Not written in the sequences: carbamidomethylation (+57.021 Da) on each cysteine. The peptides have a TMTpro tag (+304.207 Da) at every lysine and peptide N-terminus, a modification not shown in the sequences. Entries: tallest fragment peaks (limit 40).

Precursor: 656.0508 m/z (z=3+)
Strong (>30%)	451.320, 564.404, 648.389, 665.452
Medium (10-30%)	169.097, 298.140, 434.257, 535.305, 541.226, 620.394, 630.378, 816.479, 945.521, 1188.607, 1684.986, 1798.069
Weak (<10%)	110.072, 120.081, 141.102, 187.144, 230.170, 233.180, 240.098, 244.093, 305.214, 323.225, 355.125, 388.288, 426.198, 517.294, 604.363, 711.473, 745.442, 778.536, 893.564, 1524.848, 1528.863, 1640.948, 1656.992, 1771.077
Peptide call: ETLPAEQDLTIK
Conf.: 99%
Alternatives: none close
Calculated mass: 1965.1280 Da
Mass error: +1.3 ppm
Explained intensity: 77%
Backbone bonds with an ion: 11 of 11
Species: Python bivittatus
Observed mass: 1965.131 Da
Interpreted peaks: 141.102 (int(PA-CO)); 169.097 (int(PA)); 244.093 (int(QD)); 298.140 (int(PAE)); 305.214 (intact tag); 426.198 (int(PAEQ)); 434.257 (b1); 451.320 (y1); 517.294 (b2-H2O); 535.305 (b2); 541.226 (int(PAEQD)); 564.404 (y2); 620.394 (a3); 630.378 (b3-H2O); 648.389 (b3); 665.452 (y3); 745.442 (b4); 778.536 (y4); 816.479 (b5); 893.564 (y5); 945.521 (b6); 1188.607 (b8)

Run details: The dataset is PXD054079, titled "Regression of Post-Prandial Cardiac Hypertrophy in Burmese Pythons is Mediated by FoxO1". Sample organism: Python bivittatus. Digestion was done with trypsin. Instrument: Q Exactive HF-X. Processing: isotope clusters collapsed and converted to charge 1; other peaks left as measured.